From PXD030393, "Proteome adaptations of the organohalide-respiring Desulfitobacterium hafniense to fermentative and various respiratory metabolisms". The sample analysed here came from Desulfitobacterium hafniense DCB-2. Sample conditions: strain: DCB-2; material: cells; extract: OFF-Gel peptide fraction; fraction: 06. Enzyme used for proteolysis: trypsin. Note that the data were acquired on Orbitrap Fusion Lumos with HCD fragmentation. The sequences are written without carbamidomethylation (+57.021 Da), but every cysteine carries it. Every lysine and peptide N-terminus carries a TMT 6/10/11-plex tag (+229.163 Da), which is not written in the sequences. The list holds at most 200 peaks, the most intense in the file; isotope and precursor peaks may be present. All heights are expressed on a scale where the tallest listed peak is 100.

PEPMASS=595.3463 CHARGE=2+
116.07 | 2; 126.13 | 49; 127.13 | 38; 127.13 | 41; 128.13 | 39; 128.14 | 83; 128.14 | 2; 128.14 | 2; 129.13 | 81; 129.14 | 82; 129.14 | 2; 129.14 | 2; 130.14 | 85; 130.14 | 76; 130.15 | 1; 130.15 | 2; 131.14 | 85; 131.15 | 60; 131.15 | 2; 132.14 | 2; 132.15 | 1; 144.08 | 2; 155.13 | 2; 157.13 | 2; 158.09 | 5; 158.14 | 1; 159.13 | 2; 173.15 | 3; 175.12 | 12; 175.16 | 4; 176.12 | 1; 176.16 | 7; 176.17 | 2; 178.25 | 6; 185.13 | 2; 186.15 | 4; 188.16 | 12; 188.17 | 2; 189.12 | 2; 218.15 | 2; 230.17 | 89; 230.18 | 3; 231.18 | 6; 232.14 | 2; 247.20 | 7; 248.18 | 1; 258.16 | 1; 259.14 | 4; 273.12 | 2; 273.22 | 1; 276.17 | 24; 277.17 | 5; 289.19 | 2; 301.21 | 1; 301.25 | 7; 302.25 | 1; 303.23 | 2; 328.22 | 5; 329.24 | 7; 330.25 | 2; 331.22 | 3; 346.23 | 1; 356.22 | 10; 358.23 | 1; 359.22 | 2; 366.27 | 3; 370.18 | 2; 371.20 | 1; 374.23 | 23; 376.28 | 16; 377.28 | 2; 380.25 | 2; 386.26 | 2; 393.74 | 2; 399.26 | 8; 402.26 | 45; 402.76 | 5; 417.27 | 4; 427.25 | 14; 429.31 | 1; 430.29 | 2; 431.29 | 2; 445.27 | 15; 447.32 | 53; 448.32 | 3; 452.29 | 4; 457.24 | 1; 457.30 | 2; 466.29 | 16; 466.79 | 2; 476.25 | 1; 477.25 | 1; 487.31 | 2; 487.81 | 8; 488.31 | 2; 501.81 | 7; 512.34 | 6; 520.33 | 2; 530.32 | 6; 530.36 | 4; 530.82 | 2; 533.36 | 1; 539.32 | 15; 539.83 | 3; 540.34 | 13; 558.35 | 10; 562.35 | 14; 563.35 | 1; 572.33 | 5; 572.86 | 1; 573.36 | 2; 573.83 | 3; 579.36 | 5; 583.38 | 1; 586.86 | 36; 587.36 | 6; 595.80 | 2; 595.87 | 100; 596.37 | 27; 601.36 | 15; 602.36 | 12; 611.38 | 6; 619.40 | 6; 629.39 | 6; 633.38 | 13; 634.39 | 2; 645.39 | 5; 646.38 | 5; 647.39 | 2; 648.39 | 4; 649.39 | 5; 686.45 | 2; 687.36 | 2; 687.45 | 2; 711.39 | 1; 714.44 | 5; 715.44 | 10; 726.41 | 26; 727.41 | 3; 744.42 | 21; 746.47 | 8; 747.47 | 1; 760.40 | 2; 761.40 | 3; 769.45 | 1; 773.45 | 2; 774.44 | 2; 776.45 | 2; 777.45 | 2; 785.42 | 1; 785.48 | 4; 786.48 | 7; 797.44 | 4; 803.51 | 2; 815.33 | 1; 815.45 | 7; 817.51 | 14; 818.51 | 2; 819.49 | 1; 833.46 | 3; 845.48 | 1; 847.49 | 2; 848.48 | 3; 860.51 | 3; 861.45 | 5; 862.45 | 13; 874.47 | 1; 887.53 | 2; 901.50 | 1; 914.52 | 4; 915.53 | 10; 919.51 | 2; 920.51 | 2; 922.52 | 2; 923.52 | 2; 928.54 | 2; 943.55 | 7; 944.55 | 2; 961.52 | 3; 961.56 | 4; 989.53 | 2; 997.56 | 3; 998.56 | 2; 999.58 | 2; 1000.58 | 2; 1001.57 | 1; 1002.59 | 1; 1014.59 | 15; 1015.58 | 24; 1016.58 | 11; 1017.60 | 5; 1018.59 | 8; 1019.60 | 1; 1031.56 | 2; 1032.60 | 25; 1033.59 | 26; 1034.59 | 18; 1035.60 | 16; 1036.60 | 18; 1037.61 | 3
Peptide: VTGNLAETR
Posterior probability: 90%
Modified residues: only the fixed ones; Calculated monoisotopic mass: 1188.6665 Da; Error: +9.7 ppm; Intensity explained: 48%; Bonds covered: 8 of 8; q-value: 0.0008; Protein match: Precorrin-6y C5,15-methyltransferase (Decarboxylating), CbiE subunit (Dhaf_1296, B8G234); Protein positions: 97-105; Organism: Desulfitobacterium hafniense; Precursor neutral mass: 1188.678 Da; Stretches of unproven order: none
Fragment annotation:
| m/z | ion |
|---|---|
| 230.17 | cleaved tag |
| 130.14 | reporter |
| 131.14 | reporter |
| 128.14 | reporter |
| 129.14 | reporter |
| 129.13 | reporter |
| 130.14 | reporter |
| 131.15 | reporter |
| 126.13 | reporter |
| 127.13 | reporter |
| 128.13 | reporter |
| 127.13 | reporter |
| 276.17 | y2+ |
| 601.36 | b4+ |
| 175.12 | y1+ |
| 329.24 | b1+ |
| 301.25 | a1+ |
| 231.18 | cleaved tag iso1 |
| 714.44 | b5+ |
| 158.09 | y1-NH3+ |
| 277.17 | y2+ iso1 |
| 861.45 | y8+ |
| 259.14 | y2-NH3+ |
| 914.52 | b7+ |
| 785.48 | b6+ |
| 997.56 | b8-H2O+ |
| 999.58 | b8-H2O+ iso2 |
| 998.56 | b8-H2O+ iso1 |
| 1000.58 | b8-H2O+ iso3 |
| 686.45 | a5+ |
| 130.15 | reporter |
| 128.14 | reporter |
| 129.14 | reporter |
| 128.14 | reporter |
| 129.14 | reporter |
| 430.29 | b2+ |
| 760.40 | y7+ |
| 573.36 | a4+ |
| 330.25 | b1+ iso1 |
| 487.31 | b3+ |
| 131.15 | reporter |
| 132.14 | reporter iso1 |
| 132.15 | reporter iso1 |
| 130.15 | reporter |
| 302.25 | a1+ iso1 |
| 476.25 | y4+ |
| 258.16 | y2-H2O+ |
| 176.12 | y1+ iso1 |